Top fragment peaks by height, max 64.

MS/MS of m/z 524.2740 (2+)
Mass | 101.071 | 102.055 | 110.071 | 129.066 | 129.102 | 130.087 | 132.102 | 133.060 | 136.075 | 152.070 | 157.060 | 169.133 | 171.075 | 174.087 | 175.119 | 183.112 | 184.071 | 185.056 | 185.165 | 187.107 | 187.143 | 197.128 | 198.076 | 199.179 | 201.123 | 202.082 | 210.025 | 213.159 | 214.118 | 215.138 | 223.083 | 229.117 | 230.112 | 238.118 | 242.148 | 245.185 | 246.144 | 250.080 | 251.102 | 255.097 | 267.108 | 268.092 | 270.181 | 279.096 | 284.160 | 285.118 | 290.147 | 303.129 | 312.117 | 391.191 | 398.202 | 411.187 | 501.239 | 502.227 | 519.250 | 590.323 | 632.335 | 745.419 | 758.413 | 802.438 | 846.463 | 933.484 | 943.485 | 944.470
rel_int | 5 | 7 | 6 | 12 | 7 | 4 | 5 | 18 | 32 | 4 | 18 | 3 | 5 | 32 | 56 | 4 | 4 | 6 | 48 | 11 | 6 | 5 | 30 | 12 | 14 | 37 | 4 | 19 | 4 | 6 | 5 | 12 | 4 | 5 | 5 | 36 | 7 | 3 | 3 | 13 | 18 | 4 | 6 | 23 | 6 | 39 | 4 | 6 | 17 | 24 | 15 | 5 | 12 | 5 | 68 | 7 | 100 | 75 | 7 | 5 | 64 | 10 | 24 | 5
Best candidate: NSTLIQTDR [almost certain]
PTMs: none; Calculated monoisotopic mass: 1046.5356 Da; Precursor mass error: -2.1 ppm; Matched intensity: 54%; Bonds covered: 7 of 8; Order taken from the database: N1-S2
Annotation: y5 = 632.34, y6 = 745.42, y4 = 519.25, y7 = 846.46, y1 = 175.12, b3-H2O = 285.12, b2 = 202.08, a2 = 174.09, y3 = 391.19, b4-H2O = 398.20, y4-H2O = 501.24, TL-CO internal = 187.14, b2-NH3 = 185.06, b3 = 303.13, TL internal = 215.14, y4-NH3 = 502.23, IQ internal = 242.15, Q immonium = 101.07, TL-H2O internal = 197.13, y2 = 290.15, QT internal = 230.11, b2-H2O = 184.07

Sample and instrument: The digest was prepared with trypsin. Data were collected on Q Exactive.